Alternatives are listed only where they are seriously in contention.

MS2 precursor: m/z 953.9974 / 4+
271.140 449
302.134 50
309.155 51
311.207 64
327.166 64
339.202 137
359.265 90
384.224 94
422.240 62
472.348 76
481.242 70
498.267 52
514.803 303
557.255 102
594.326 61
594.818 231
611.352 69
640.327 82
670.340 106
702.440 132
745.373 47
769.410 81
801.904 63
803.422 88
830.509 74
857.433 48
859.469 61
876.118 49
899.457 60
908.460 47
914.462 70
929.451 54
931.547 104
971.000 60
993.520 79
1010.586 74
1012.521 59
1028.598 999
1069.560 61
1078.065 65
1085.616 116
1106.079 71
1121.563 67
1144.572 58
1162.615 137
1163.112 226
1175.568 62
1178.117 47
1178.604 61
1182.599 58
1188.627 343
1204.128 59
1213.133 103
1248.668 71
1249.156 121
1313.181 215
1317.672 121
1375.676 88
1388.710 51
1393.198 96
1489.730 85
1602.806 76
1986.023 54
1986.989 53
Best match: GNVINLSLGFSH(+57.02)PVDHQLPAGITAEC(+57.02)PTQTEIVLK
Match confidence: 15%
Alternative assignments: GNVINLSLGFSHPVDH(+57.02)QLPAGITAEC(+57.02)PTQTEIVLK (prob. 15%); GNVINLSLGFSHPVD(+57.02)HQLPAGITAEC(+57.02)PTQTEIVLK (prob. 5%)
Fragment ions under the best match:
359.265	y3
472.348	y4
702.440	y6
931.547	y8
1028.598	y9
514.803	y9^2
1188.627	y10
594.818	y10^2
1317.672	y11
1388.710	y12
745.373	y13^2
271.140	b3
384.224	b4
498.267	b5
611.352	b6
1986.023	b18
993.520	b18^2
1106.079	b21^2
1162.615	b22^2
1213.133	b23^2
1248.668	b24^2
1313.181	b25^2
1393.198	b26^2
1010.586	y9-H2O
857.433	y16-NH3^2
481.242	b5-NH3
594.326	b6-NH3
640.327	b12-NH3^2
1204.128	b23-H2O^2
302.134	internal TAE
309.155	internal PTQ-H2O
327.166	internal PTQ
339.202	internal QLP
557.255	internal PTQTE
670.340	internal PTQTEI
1163.112	b22^2 13C

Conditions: Proteins were proteolysed with trypsin. Fragmentation method: HCD.